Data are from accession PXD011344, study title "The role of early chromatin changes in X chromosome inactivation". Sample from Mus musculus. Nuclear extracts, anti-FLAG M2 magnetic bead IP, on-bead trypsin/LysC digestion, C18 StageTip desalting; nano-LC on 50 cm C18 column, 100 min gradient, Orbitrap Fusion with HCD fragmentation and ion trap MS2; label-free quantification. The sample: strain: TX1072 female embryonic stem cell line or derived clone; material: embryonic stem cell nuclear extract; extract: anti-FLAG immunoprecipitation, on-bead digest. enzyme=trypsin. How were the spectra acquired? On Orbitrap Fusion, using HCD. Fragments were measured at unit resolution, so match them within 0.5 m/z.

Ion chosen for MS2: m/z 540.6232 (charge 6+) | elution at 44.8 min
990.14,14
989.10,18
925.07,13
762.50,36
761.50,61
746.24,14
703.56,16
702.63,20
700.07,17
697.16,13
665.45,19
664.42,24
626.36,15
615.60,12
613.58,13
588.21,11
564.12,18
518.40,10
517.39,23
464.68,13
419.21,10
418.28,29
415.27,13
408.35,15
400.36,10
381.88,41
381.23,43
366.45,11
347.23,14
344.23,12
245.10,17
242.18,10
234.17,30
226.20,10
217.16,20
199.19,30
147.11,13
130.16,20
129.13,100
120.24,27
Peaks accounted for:
147.11 → y_1 +K
234.17 → y_2 +S
347.23 → y_3 +L
418.28 → y_4 +A
517.39 → y_5 +V
664.42 → y_6 +F
761.50 → y_7 +P
381.23 → y_7^2
129.13 → y_1-18
217.16 → y_2-17
400.36 → y_4-18
199.19 → a_2
120.24 → imm F
419.21 → y_4 M+1
518.40 → y_5 M+1
762.50 → y_7 M+1
Possible sequences:
- ILKGQLHHNTGEETRLEMDKFPFVALSK [high]
Mods: none | Elemental formula: C145H232N40O42S | Monoisotopic mass: 3237.6969 Da | Precursor error: -0.4 ppm | Observed mass: 3237.696 Da | Residues the ladder does not order: I1-F21